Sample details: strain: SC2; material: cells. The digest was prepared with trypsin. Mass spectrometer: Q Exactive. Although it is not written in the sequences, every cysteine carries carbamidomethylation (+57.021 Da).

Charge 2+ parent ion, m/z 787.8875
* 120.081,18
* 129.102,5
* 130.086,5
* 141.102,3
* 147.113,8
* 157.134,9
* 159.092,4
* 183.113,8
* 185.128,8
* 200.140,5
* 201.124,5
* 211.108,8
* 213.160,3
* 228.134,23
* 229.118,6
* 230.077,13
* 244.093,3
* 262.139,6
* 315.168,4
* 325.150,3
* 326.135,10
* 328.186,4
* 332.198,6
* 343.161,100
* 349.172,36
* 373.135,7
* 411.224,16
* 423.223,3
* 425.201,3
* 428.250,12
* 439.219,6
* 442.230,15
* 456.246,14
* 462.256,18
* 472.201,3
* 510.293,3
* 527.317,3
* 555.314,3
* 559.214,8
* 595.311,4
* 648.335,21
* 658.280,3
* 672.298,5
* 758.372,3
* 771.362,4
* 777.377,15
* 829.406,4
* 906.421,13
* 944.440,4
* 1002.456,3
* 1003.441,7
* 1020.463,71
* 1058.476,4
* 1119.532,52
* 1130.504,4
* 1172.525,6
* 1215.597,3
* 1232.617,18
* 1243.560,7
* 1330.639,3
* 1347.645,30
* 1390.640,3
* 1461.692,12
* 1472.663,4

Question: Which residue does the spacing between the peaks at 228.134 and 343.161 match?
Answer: Taking the difference yields 115.027, in agreement with aspartate (D), residue mass 115.027.

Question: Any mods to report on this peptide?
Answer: Negative.

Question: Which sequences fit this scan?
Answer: {"INDLVNEEWISDK": "high"}

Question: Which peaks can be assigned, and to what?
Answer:
129.102,y1-H2O
130.086,y1-NH3
147.113,y1
159.092,imm. W
183.113,int. IS-H2O
200.140,a2
201.124,int. IS
211.108,b2-NH3
213.160,int. LV
228.134,b2
229.118,int. DL
230.077,int. ND
244.093,int. NE
262.139,y2
315.168,a3
325.150,b3-H2O
326.135,b3-NH3
328.186,int. DLV
343.161,b3
349.172,y3
373.135,int. NEE
428.250,a4
439.219,b4-NH3
442.230,int. NDLV
456.246,b4
462.256,y4
472.201,int. VNEE
527.317,a5
555.314,b5
559.214,int. NEEW
648.335,y5
777.377,y6
906.421,y7
1002.456,y8-H2O
1003.441,y8-NH3
1020.463,y8
1119.532,y9
1215.597,y10-NH3
1232.617,y10
1347.645,y11
1461.692,y12

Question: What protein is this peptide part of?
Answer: NADH-quinone oxidoreductase (LMG27198_15030, A0A9W6LRK9, Methylocystis echinoides), residues 256 to 268 (shared; other genes: 2).

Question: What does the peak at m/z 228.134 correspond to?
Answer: The annotation at m/z 228.134 is b2, which stands for the first 2 residues (IN), charge 1+.

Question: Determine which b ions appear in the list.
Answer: b2, b3, b4 and b5.

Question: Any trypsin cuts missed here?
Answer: No.